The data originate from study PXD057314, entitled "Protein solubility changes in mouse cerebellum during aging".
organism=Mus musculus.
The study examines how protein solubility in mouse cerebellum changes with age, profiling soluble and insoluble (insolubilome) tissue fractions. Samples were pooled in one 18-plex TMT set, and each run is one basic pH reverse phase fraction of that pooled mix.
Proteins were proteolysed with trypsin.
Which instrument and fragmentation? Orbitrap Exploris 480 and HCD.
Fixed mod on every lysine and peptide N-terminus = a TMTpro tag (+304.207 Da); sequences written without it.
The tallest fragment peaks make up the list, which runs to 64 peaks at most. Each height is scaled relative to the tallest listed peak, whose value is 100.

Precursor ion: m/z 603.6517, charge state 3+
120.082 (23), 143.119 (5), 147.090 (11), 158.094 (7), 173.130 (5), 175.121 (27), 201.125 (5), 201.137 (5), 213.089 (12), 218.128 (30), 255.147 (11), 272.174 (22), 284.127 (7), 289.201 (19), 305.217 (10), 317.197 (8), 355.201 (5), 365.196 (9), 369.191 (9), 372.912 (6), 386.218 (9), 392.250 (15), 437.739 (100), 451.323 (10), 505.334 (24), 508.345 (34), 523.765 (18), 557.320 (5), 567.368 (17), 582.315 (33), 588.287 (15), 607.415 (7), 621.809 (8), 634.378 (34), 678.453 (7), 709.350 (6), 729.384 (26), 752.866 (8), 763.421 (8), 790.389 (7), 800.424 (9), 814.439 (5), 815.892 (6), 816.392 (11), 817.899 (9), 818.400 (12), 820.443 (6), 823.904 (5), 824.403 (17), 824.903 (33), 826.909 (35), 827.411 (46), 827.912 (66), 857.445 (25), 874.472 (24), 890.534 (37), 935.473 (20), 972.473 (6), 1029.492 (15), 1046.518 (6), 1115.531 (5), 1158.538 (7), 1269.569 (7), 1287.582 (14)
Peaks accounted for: y1 +R = 175.121, y2 +P = 272.174, y3 +N = 386.218, y8 = 874.472, y8++ = 437.739, y10 +GD = 1046.518, y10++ = 523.765, y11++ +E = 588.287, y13++ +IE = 709.350, b1 +S = 392.250, b2 +I = 505.334, b3 +E = 634.378, b4 +E = 763.421, b5 +G = 820.443, b6 +D = 935.473, y1-NH3 = 158.094, y2-NH3 = 255.147, y3-NH3 = 369.191, y5-NH3 = 582.315, y6-NH3 = 729.384, y6-NH3++ = 365.196, y7-NH3 = 800.424, y8-NH3 = 857.445, y9-NH3 = 972.473, y10-NH3 = 1029.492, y11-NH3 = 1158.538, y12-NH3 = 1287.582, imm. F = 120.082, cleaved tag = 305.217
Potential peptides:
  SIEEGDGAFGRNPR | secure
Precursor error: +10.8 ppm | Intensity explained: 51% | Protein: GRB10-interacting GYF protein 1 (Gigyf1, Q99MR1) | Observed mass: 1807.933 Da | Residues the ladder does not order: G7-R11